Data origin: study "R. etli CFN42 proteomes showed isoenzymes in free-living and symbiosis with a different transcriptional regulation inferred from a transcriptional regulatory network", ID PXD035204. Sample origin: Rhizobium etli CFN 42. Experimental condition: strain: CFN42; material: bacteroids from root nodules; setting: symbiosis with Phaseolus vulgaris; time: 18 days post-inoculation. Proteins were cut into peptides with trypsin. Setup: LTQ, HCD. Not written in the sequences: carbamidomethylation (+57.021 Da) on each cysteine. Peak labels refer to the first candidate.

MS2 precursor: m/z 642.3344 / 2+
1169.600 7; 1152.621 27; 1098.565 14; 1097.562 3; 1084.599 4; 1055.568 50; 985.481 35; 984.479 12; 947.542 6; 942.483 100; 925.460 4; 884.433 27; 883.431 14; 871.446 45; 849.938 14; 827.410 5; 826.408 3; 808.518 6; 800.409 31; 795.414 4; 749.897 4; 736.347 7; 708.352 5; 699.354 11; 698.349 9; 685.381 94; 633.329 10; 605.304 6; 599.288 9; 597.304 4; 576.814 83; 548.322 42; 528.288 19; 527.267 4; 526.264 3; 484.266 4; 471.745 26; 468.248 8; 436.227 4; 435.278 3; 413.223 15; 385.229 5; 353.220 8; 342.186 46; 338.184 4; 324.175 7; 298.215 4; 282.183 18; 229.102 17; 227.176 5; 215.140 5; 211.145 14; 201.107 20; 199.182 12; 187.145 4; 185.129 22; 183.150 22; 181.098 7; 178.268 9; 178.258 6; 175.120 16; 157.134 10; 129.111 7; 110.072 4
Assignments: y8 at 942.483, y5 at 685.381, y10^2+ at 576.814, y9 at 1055.568, b3 at 342.186, y7 at 871.446, y4 at 548.322, y6 at 800.409, y10 at 1152.621, y8^2+ at 471.745, int(PI-CO) at 183.150, a2 at 201.107, y9^2+ at 528.288, int(PIA) at 282.183, b2 at 229.102, y1 at 175.120, b4 at 413.223, int(PI) at 211.145, precursor-H2O^2+ at 633.329, b6 at 599.288, int(PIAA) at 353.220, int(PIAAD) at 468.248, b7 at 736.347, b3-H2O at 324.175, int(PIAADH) at 605.304, a4 at 385.229, a7 at 708.352, y2 at 338.184, imm(H) at 110.072, y7^2+ at 436.227, y8-NH3 at 925.460, b5 at 484.266
Peptide candidates:
1) MPIAADHPLYR [very high]
Modifications: none
Elemental formula: C58H90N16O15S
Calculated monoisotopic mass: 1282.6492 Da
Mass error: +3.9 ppm
Bonds covered: 9 of 10
Protein: Probable oxidoreductase protein (RHE_PB00154, Q2K282)
Residues: 341-351
Taxon: Rhizobium etli
Likely interfering peptide: IALTGQTASYTR (2+, m/z 641.35): b2 at 185.129, b3 at 298.215, y4 at 526.264, y5 at 597.304, y6 at 698.349, y7 at 826.408, y8 at 883.431, y9 at 984.479, y10 at 1097.562